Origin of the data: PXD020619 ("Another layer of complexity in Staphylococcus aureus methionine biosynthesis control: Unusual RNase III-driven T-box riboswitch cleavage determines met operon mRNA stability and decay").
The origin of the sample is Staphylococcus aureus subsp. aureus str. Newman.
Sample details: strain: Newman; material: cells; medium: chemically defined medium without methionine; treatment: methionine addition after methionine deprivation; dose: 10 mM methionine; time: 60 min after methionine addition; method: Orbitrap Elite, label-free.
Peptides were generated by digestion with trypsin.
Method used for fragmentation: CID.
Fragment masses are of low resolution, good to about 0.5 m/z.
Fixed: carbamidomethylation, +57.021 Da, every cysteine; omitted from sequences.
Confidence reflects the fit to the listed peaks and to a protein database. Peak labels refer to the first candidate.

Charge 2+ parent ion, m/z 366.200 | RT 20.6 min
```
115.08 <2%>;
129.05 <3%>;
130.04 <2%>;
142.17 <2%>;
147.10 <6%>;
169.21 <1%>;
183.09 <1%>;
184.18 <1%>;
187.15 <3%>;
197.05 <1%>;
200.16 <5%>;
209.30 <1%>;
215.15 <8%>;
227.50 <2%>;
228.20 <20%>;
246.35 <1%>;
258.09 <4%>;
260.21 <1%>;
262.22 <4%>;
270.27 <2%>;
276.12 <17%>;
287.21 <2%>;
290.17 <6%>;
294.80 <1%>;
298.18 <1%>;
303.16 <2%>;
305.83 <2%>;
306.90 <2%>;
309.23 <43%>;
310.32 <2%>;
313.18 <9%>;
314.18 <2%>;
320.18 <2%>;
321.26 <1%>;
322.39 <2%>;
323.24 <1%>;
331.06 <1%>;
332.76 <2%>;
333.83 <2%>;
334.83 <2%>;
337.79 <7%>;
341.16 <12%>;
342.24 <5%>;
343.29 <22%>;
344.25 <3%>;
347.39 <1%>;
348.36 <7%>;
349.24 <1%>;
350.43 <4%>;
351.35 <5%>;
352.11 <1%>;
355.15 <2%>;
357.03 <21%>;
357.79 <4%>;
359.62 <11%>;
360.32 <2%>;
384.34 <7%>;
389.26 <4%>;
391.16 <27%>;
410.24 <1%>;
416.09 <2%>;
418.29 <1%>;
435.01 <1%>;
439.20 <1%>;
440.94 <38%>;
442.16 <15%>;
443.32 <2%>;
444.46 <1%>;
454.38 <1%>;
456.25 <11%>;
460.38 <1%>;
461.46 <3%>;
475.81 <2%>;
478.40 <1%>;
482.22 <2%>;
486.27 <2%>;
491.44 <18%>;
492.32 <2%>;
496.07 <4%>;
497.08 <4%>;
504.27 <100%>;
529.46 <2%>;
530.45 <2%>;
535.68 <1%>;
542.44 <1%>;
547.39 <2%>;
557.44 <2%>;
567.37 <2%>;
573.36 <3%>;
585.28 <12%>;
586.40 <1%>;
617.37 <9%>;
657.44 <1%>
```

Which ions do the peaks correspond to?
y1 +K at 147.10; y2 +E at 276.12; y3 +D at 391.16; y4 +I at 504.27; y5 +I at 617.37; y5^2 at 309.23; b3 +GGI at 228.20; b4 +I at 341.16; b5 +D at 456.25; b6 +E at 585.28; y1-H2O at 129.05; y2-H2O at 258.09; y4-H2O at 486.27; a3 at 200.16; a4 at 313.18; p-H2O^2 at 357.03; b6 13C at 586.40

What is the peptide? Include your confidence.
GGIIDEK
ID confidence: 0.99

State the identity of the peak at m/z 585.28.
Assignment for m/z 585.28: b6, i.e. the first 6 residues (GGIIDE), charge 1+.

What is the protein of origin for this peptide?
D-3-phosphoglycerate dehydrogenase (serA, A0A0H3KDB7), residues 235 to 241.

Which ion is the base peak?
m/z 504.27 corresponds to y4, i.e. the last 4 residues (IDEK), charge 1+.

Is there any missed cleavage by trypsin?
None were missed.